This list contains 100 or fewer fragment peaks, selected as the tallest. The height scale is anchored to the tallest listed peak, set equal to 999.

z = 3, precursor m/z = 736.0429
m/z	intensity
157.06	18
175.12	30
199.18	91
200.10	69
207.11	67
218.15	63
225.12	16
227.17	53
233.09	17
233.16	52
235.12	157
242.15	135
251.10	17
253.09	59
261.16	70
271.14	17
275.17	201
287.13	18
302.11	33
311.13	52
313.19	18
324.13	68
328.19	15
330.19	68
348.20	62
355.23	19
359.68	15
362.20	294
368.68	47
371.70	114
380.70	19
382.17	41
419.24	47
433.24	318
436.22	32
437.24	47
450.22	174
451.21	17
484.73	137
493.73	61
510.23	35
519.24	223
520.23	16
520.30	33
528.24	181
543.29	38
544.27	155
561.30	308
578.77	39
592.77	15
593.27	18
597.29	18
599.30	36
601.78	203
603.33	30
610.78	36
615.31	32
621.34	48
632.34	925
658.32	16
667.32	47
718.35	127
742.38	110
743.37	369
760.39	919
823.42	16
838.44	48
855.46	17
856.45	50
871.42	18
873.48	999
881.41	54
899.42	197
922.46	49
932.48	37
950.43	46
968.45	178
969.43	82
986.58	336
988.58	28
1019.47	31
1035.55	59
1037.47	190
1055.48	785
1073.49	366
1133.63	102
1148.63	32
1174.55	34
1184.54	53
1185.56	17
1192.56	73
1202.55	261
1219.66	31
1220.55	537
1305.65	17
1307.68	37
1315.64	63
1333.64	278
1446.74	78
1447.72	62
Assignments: 199.18 is int. LL-CO, 200.10 is int. QA, 218.15 is y2, 227.17 is int. LL, 233.09 is int. YS-H2O, 233.16 is int. FL-CO, 235.12 is b2, 242.15 is int. LQ, 251.10 is int. YS, 261.16 is int. FL, 271.14 is int. AQA, 275.17 is y3, 287.13 is int. QAS, 313.19 is int. LQA, 330.19 is b3-H2O, 355.23 is int. LLQ, 359.68 is b7-H2O++, 362.20 is y4, 368.68 is b7++, 371.70 is y8-H2O++, 380.70 is y8++, 419.24 is b4, 433.24 is y5, 437.24 is y9++, 450.22 is b8++, 484.73 is b9-H2O++, 493.73 is b9++, 528.24 is b10-H2O++, 543.29 is y6-H2O, 544.27 is y6-NH3, 561.30 is y6, 599.30 is int. PLATTD, 601.78 is b11-H2O++, 603.33 is b6-H2O, 610.78 is b11++, 615.31 is y7-NH3, 621.34 is b6, 632.34 is y7, 658.32 is b12-H2O++, 667.32 is b12++, 718.35 is b7-H2O, 742.38 is y8-H2O, 743.37 is y8-NH3, 760.39 is y8, 823.42 is b15++, 855.46 is y9-H2O, 856.45 is y9-NH3, 873.48 is y9, 881.41 is b8-H2O, 899.42 is b8, 968.45 is b9-H2O, 1055.48 is b10-H2O, 1073.49 is b10, 1133.63 is y11, 1192.56 is a11, 1202.55 is b11-H2O, 1220.55 is b11, 1305.65 is a12, 1307.68 is y13, 1315.64 is b12-H2O, 1333.64 is b12
Call: HPLATTDYSSFLLQAQASGAK
Estimated confidence: 0.99
Theoretical neutral mass: 2205.1066 Da
Mass error: +0.1 ppm
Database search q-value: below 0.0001
Protein's organism: Paracoccus denitrificans
Residues whose order the peaks leave open: H1-P2, L3-A4, A20-K21

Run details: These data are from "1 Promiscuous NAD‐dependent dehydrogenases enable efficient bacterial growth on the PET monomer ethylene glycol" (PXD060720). The sample material stems from Paracoccus denitrificans SD1. Experimental condition: material: cells. The peptides result from digestion with trypsin. Spectra were acquired by HCD fragmentation; the instrument was Orbitrap Exploris 480.